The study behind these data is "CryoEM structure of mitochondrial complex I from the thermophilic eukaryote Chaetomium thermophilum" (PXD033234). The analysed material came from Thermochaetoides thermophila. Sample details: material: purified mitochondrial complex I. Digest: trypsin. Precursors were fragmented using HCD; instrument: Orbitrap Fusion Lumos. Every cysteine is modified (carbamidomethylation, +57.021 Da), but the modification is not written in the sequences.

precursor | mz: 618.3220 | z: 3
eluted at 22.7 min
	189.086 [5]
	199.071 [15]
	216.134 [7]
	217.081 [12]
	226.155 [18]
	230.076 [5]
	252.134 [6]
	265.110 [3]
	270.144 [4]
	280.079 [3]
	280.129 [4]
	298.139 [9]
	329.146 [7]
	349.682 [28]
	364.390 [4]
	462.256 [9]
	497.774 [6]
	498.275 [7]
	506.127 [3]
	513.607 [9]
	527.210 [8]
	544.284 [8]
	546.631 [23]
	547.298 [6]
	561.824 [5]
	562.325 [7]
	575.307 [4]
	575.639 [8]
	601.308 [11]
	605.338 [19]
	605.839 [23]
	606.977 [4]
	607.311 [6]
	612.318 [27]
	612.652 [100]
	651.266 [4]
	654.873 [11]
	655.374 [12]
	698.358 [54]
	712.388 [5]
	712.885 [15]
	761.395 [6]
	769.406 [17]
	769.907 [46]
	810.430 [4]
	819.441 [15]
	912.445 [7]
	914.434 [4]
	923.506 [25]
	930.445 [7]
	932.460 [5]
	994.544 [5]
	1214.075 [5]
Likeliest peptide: ESVNDVSKAPKPGPQSGR, 99%
Molecular formula: C77H129N25O28; Mass error: +0.2 ppm; Explained intensity: 75%; Bond coverage: 12 of 17; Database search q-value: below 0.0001; Protein match: Uncharacterized protein (CTHT_0052320, G0SDM6); Location: 275-292; Organism: Chaetomium thermophilum; Precursor neutral mass: 1851.944 Da
Ion assignments: 189.086: a2; 199.071: b2-H2O; 216.134: int. SK; 217.081: b2; 226.155: int. PK; 230.076: int. ND; 252.134: int. PGP; 298.139: b3-H2O; 329.146: int. VND; 349.682: y7(2+); 462.256: y9(2+); 497.774: y10(2+); 498.275: y10(2+) iso1; 527.210: b5-H2O; 544.284: y5; 561.824: y11(2+); 562.325: y11(2+) iso1; 575.307: y17(3+); 575.639: y17(3+) iso1; 601.308: y6; 605.338: y12(2+); 605.839: y12(2+) iso1; 612.318: prec-H2O(3+); 612.652: prec-NH3(3+); 654.873: y13(2+); 655.374: y13(2+) iso1; 698.358: y7; 712.388: y14(2+); 769.406: y15(2+); 810.430: y16-NH3(2+); 912.445: b9-H2O; 923.506: y9; 930.445: b9; 994.544: y10